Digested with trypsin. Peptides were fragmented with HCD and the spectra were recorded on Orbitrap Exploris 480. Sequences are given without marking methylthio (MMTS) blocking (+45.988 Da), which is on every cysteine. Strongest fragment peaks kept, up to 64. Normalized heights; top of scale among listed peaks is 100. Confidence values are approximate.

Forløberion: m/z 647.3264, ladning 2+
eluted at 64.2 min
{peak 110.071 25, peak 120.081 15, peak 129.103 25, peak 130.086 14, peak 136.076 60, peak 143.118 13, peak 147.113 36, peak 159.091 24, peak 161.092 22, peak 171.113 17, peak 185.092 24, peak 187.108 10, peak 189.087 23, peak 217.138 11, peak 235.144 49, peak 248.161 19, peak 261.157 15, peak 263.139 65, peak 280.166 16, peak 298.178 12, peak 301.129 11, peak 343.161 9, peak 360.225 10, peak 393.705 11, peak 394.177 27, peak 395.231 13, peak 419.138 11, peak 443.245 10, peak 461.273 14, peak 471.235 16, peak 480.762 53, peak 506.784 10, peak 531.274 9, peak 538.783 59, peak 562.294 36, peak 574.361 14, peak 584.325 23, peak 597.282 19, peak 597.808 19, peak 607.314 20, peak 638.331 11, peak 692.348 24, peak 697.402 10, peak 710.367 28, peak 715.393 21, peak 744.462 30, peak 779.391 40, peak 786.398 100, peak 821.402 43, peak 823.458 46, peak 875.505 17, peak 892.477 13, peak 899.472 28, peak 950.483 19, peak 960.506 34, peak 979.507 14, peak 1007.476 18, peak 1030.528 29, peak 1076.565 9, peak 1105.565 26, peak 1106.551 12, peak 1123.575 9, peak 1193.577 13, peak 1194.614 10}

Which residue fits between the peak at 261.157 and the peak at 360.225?
The peaks are 99.068 apart, matching valine (V) with residue mass 99.068.

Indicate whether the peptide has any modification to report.
No, there is none to report.

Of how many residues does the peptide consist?
It has 12 residues.

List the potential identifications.
TSDDMGLLTVNK (very high, 99%)

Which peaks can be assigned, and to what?
y1-H2O = 129.103, y1-NH3 = 130.086, y1 = 147.113, a2 = 161.092, b2 = 189.087, y2 = 261.157, y3 = 360.225, b4 = 419.138, y4 = 461.273, y5 = 574.361, y7 = 744.462, y8 = 875.505, y10 = 1105.565

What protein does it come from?
Bifunctional epoxide hydrolase 2 (Ephx2, P80299), residues 409 to 420.

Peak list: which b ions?
b2 and b4.